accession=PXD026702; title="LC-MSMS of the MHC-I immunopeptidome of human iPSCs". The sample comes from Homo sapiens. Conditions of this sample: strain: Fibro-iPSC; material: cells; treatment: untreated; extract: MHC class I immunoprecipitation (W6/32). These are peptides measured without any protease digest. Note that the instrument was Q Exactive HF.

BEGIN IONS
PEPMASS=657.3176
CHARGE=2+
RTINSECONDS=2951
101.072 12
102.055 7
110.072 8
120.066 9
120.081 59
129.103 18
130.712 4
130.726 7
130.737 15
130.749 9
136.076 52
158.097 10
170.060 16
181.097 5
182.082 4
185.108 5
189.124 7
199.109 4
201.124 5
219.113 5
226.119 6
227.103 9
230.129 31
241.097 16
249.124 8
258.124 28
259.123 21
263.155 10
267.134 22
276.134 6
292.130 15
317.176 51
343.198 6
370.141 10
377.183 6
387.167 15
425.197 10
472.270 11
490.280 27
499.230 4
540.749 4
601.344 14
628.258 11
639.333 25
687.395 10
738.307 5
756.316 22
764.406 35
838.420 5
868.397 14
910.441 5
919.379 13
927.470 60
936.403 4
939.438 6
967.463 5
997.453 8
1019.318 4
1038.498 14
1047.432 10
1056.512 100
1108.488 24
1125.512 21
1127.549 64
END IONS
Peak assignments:
mz,ion
189.124,y2 +VA
601.344,y5 +RQQ
764.406,y6 +Y
927.470,y7 +Y
1056.512,y8 +E
1127.549,y9 +A
258.124,b2 +WA
387.167,b3 +E
997.453,b7
499.230,b7++
1125.512,b8 +Q
910.441,y7-NH3
1038.498,y8-H2O
1108.488,b8-NH3
230.129,a2
101.072,immonium Q
102.055,immonium E
136.076,immonium Y
Peptide call: WAEYYRQQVA (prob. 0.99)
Mods: none | Chemical formula: C61H84N16O17 | Precursor error: +0.5 ppm | Intensity explained: 48% | Cleavages seen: 7 of 9 | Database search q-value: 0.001
Likely co-fragmented peptide: AGPESDAQYQFT (2+, m/z 657.29): y1 120.066, b3 226.119, y2 267.134, b7 628.258, b8 756.316, b9 919.379, b10 1047.432